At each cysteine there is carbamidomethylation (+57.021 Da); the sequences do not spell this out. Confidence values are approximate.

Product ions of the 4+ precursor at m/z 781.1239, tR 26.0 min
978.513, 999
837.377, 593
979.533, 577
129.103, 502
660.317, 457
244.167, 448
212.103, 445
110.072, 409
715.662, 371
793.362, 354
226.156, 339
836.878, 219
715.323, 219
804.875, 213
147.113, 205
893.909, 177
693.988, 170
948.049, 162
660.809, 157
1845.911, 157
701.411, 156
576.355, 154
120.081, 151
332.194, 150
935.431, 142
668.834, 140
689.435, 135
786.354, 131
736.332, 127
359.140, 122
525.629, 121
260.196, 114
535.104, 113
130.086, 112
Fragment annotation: y1 (147.113), y2 (260.196), y12^2+ (736.332), y13^2+ (793.362), y14^2+ (836.878), y18^3+ (715.323), b2 (226.156), b6 (576.355), b7 (689.435), b10 (978.513), b13^2+ (668.834), y1-18 (129.103), y1-17 (130.086), y14-64^2+ (804.875), b13-17^2+ (660.317), int(PN) (212.103), int(PNM(+15.99)) (359.140), immonium H (110.072), immonium F (120.081), y18^3+ iso1 (715.662)
Possible identities:
  KPGPPVLSSDPNM(+15.99)LSNEEAGHHFEQM(+15.99)LK - 0.90
PTMs: oxidation on M13 and oxidation on M26 | Elemental formula: C134H209N37O45S2 | Precursor error: +0.6 ppm | Cleavages seen: 10 of 27 | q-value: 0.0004 | Protein: Nuclear pore complex protein Nup155 (NUP155, O75694) | Measured neutral mass: 3120.466 Da | Order not fixed by the main ion series: K1-P2, G3-V6, S8-D10, P11-M13, E17-M26

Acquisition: This sample is of Homo sapiens origin. Proteins were proteolysed with trypsin. Instrument = Q Exactive; fragmentation = HCD.